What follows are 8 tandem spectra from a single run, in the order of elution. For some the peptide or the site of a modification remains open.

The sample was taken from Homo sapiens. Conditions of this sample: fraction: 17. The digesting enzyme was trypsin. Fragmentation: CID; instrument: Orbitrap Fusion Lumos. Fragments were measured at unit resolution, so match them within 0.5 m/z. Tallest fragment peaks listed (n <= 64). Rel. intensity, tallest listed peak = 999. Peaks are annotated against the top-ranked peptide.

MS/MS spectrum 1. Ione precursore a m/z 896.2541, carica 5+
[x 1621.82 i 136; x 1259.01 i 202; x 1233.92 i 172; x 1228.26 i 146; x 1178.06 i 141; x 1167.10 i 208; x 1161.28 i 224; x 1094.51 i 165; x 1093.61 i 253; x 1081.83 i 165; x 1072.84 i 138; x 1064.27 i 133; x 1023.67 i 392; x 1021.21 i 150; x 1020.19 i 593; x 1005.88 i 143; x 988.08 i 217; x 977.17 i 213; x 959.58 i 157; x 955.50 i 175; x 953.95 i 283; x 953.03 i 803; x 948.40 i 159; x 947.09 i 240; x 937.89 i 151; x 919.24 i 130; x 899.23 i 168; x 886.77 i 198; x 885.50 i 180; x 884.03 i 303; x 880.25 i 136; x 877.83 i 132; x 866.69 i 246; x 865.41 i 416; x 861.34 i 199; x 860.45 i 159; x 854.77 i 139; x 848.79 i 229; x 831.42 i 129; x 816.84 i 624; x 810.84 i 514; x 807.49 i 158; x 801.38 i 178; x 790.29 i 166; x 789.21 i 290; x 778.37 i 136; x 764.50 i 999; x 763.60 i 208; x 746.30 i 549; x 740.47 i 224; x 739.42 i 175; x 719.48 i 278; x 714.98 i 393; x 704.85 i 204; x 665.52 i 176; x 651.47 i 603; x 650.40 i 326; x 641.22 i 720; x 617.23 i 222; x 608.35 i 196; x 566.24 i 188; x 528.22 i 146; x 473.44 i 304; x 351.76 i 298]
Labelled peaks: 528.22 (y4); 641.22 (y5); 778.37 (y6); 865.41 (y7); 1093.61 (y9); 810.84 (y14²⁺); 1005.88 (y17²⁺); 1178.06 (y29³⁺); 1259.01 (y31³⁺); 351.76 (b2²⁺); 473.44 (b4²⁺); 566.24 (b6²⁺); 953.03 (b19³⁺); 1023.67 (b21³⁺); 1167.10 (b25³⁺); 704.85 (y12²⁺ or y18³⁺); 1233.92 (b16²⁺ or b27³⁺); 1094.51 (y9+i)
First choice: (tmt)-K(tmt)DQDSVGEMK(tmt)DEGEETLNYPDTTIDLSHLQPQR as its M+1 isotope - near certain, 98%

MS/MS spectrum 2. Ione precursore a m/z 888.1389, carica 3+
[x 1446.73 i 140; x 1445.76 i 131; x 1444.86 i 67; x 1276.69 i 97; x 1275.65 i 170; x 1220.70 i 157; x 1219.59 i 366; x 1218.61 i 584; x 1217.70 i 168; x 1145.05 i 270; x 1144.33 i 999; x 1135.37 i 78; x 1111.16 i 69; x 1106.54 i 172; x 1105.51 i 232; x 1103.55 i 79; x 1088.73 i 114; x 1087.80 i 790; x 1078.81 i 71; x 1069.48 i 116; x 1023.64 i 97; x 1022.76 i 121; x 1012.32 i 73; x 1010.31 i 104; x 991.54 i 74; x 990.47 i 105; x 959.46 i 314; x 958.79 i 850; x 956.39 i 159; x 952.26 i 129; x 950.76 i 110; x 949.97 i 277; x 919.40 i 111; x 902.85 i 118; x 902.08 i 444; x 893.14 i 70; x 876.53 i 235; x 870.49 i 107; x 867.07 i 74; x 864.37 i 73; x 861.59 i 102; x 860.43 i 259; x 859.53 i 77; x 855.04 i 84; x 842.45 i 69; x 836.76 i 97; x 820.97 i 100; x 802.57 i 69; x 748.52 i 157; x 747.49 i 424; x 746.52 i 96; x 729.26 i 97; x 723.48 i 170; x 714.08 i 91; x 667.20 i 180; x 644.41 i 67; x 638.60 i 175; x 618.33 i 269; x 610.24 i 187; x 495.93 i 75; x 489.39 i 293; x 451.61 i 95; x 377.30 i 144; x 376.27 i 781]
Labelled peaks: 376.27 (y1); 489.39 (y2); 618.33 (y3); 747.49 (y4); 860.43 (y5); 1217.70 (y8); 1444.86 (y11); 1069.48 (y17²⁺); 919.40 (b6); 990.47 (b7); 495.93 (b7²⁺); 1105.51 (b8); 1218.61 (b9); 1275.65 (b10); 638.60 (b10²⁺); 1445.76 (b12); 902.08 (b15²⁺); 958.79 (b16²⁺); 1087.80 (b18²⁺); 1144.33 (b19²⁺); 842.45 (y5-H2O); 893.14 (b15-H2O²⁺); 377.30 (y1+i); 748.52 (y4+i); 861.59 (y5+i); 991.54 (b7+i); 1106.54 (b8+i); 1219.59 (b9+i); 1276.69 (b10+i); 1446.73 (b12+i)
First choice: (tmt)-APQETYADIGGLDNQIQ(deam)EIK(tmt) - likely, 75%; else (tmt)-APQETYADIGGLDN(deam)QIQEIK(tmt) - long shot, 15%; else (tmt)-APQETYADIGGLDNQ(deam)IQEIK(tmt) - long shot, 5%
Too few site-determining ions to place the modification firmly.

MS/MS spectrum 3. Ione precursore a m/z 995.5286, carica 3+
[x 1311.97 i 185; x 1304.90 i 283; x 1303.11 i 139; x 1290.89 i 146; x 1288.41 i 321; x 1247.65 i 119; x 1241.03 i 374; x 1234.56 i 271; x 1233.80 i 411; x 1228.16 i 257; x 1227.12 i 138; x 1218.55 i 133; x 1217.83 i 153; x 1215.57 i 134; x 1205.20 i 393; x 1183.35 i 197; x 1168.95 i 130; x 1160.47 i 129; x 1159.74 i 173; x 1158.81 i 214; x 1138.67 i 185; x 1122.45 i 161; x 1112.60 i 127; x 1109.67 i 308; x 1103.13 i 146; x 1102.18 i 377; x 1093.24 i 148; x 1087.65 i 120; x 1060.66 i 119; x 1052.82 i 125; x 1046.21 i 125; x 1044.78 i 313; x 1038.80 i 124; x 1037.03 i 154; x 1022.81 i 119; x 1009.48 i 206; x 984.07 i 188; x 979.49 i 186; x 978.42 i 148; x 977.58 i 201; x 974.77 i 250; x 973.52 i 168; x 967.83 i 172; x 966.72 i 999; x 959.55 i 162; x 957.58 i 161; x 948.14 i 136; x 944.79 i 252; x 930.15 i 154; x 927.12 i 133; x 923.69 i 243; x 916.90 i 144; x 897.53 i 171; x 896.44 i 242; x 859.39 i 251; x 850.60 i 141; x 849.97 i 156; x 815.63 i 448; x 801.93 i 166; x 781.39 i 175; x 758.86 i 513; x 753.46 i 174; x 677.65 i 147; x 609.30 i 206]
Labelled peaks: 781.39 (y4); 896.44 (y5); 1009.48 (y6); 1138.67 (y7); 609.30 (b7²⁺); 758.86 (b10²⁺); 815.63 (b11²⁺); 923.69 (b13²⁺); 1044.78 (b15²⁺); 1102.18 (b16²⁺); 1241.03 (b18²⁺); 1304.90 (b19²⁺); 897.53 (y5+i)
First choice: (tmt)-DK(tmt)EISADLADLSEELDNYQK(tmt) as its M+1 isotope - near certain, 99%

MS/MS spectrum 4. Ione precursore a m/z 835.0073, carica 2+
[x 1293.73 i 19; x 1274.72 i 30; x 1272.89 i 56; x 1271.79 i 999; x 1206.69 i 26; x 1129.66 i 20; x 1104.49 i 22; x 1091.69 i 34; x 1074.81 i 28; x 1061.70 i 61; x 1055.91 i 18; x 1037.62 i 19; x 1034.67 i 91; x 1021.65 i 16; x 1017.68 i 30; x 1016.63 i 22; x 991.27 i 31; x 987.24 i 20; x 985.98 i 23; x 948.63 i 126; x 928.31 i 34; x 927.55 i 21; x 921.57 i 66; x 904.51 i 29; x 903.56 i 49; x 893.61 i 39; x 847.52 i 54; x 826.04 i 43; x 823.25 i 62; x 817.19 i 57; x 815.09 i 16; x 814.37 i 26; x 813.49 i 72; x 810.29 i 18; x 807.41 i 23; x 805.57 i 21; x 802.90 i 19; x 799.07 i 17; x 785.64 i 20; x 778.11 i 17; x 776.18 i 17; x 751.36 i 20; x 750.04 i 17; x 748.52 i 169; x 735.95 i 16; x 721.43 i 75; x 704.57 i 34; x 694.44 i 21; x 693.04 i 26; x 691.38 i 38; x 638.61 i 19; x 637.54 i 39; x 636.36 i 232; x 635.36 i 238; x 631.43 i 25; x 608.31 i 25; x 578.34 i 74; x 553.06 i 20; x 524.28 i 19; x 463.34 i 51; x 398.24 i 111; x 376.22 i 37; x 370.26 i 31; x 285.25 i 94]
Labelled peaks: 376.22 (y1); 463.34 (y2); 578.34 (y3); 635.36 (y4); 748.52 (y5); 847.52 (y6); 948.63 (y7); 1061.70 (y8); 1271.79 (y10); 693.04 (y11²⁺); 285.25 (b3); 398.24 (b4); 608.31 (b6); 721.43 (b7); 921.57 (b9); 1034.67 (b10); 1091.69 (b11); 1206.69 (b12); 1293.73 (b13); 704.57 (b7-NH3); 805.57 (b8-NH3); 903.56 (b9-H2O); 1016.63 (b10-H2O); 1017.68 (b10-NH3); 1074.81 (b11-NH3); 370.26 (a4); 893.61 (a9); 826.04 (parent-H2O²⁺); 1272.89 (y10+i)
First choice: NLGIPIITVLGDSK(tmt) - near certain, 99%

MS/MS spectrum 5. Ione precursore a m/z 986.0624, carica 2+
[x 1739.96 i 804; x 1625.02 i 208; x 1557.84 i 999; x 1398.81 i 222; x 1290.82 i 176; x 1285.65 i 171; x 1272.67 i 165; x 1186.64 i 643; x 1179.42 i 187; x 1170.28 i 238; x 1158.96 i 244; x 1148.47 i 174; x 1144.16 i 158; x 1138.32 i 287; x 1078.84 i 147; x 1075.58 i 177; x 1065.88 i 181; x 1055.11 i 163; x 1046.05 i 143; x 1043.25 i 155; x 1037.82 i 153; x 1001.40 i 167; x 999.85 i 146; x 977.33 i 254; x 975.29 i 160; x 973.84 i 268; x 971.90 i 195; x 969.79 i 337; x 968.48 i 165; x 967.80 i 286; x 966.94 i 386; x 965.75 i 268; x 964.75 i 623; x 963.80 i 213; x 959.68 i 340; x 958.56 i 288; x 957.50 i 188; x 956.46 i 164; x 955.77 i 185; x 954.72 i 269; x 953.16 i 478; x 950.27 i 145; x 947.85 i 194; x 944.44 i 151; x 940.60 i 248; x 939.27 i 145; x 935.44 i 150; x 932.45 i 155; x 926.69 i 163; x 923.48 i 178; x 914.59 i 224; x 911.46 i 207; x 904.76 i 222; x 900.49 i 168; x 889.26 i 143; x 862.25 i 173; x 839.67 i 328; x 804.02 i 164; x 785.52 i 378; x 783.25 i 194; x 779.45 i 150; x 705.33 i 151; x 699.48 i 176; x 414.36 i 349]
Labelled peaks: 785.52 (y7); 900.49 (y8); 1272.67 (y12); 1557.84 (y15); 779.45 (y15²⁺); 414.36 (b2); 699.48 (b5); 958.56 (b8); 1186.64 (b10); 1285.65 (b11); 1398.81 (b12); 1625.02 (b14); 1739.96 (b15); 940.60 (b8-H2O); 977.33 (parent-H2O²⁺)
First choice: (tmt)-ALPGMGTTIDVILIN(deam)GR - near certain, 98%

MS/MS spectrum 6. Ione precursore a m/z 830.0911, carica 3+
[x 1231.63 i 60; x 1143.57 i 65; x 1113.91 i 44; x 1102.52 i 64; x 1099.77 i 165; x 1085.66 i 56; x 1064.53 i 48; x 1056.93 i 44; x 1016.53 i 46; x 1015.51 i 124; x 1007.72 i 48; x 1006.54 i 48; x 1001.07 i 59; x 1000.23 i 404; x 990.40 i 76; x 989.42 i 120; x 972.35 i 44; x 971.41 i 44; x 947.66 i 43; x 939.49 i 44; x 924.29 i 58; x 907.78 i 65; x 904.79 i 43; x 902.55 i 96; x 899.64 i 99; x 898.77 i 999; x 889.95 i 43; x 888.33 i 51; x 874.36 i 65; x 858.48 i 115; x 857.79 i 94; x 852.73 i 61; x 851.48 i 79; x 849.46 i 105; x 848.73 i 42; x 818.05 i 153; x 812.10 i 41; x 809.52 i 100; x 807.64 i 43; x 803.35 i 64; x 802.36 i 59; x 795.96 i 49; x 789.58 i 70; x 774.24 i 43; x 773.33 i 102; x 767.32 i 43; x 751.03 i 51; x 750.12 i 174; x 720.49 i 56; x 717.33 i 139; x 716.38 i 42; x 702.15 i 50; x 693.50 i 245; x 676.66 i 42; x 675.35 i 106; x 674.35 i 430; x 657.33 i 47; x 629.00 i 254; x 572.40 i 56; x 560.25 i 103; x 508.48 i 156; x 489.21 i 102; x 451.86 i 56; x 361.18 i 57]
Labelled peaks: 361.18 (y3); 489.21 (y4); 560.25 (y5); 674.35 (y6); 773.33 (y7); 874.36 (y8); 989.42 (y9); 1102.52 (y10); 1231.63 (y11); 902.55 (b6); 1015.51 (b7); 508.48 (b7²⁺); 1143.57 (b8); 629.00 (b9²⁺); 693.50 (b10²⁺); 750.12 (b11²⁺); 857.79 (b13²⁺); 1000.23 (b16²⁺); 1099.77 (b18²⁺); 971.41 (y9-H2O); 898.77 (b14-H2O²⁺); 803.35 (a5); 675.35 (y6+i); 774.24 (y7+i); 990.40 (y9+i); 1016.53 (b7+i)
First choice: (tmt)-M(ox)DPLEAIQLELDTVNAQADR as its M+1 isotope - very likely, 95%

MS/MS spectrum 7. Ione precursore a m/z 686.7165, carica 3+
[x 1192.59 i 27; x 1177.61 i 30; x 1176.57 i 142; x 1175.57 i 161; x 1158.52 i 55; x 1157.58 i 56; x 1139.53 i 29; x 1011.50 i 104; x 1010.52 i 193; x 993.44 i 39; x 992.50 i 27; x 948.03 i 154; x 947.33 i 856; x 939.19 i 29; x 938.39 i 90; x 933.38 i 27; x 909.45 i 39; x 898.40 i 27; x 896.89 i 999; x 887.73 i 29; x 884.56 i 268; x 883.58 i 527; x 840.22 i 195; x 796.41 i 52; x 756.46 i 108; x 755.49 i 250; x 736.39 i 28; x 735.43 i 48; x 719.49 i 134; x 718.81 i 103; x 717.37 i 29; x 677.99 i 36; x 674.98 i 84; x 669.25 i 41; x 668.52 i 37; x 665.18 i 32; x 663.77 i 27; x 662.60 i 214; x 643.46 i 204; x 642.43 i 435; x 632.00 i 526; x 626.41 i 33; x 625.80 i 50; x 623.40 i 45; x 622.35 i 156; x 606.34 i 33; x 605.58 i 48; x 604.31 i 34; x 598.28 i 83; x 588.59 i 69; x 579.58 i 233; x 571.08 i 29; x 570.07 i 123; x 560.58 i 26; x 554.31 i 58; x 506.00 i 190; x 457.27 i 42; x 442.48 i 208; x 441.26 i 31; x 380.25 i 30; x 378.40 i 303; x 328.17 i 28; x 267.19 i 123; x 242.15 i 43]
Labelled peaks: 267.19 (y2); 380.25 (y3); 622.35 (y5); 735.43 (y6); 1175.57 (y10); 642.43 (b4); 755.49 (b5); 378.40 (b5²⁺); 883.58 (b6); 442.48 (b6²⁺); 662.60 (b10²⁺); 718.81 (b11²⁺); 840.22 (b13²⁺); 896.89 (b14²⁺); 947.33 (b15²⁺); 604.31 (y5-H2O); 717.37 (y6-H2O); 1157.58 (y10-H2O); 623.40 (y5+i); 643.46 (b4+i); 736.39 (y6+i); 756.46 (b5+i); 884.56 (b6+i); 1176.57 (y10+i)
First choice: (tmt)-LEGLIQPDDLINQLTF - very likely, 90%

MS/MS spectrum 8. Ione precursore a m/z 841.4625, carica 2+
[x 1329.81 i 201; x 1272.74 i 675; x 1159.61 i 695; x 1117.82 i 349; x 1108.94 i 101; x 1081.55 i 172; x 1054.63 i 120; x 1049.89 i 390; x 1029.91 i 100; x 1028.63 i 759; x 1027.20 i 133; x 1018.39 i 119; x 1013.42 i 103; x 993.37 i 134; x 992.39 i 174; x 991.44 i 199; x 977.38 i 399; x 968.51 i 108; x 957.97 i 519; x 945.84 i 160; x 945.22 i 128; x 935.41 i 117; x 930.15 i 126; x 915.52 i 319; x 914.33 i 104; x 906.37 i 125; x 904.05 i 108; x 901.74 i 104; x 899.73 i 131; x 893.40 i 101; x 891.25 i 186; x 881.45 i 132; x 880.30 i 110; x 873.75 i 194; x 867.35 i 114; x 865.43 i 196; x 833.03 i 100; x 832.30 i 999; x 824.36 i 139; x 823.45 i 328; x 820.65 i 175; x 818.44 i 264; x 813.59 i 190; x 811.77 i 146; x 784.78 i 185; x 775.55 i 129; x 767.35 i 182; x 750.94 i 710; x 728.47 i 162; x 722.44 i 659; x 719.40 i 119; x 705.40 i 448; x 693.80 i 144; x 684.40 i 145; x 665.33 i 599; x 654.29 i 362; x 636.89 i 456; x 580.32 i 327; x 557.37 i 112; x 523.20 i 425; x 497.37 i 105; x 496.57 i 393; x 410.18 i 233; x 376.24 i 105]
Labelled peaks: 410.18 (y5); 523.20 (y6); 654.29 (y7); 767.35 (y8); 977.38 (y10); 705.40 (b4); 915.52 (b6); 1028.63 (b7); 1159.61 (b8); 1272.74 (b9); 1329.81 (b10); 832.30 (parent-H2O²⁺)
First choice: (tmt)-TFNLPLLMLGGGGY - near certain, 99%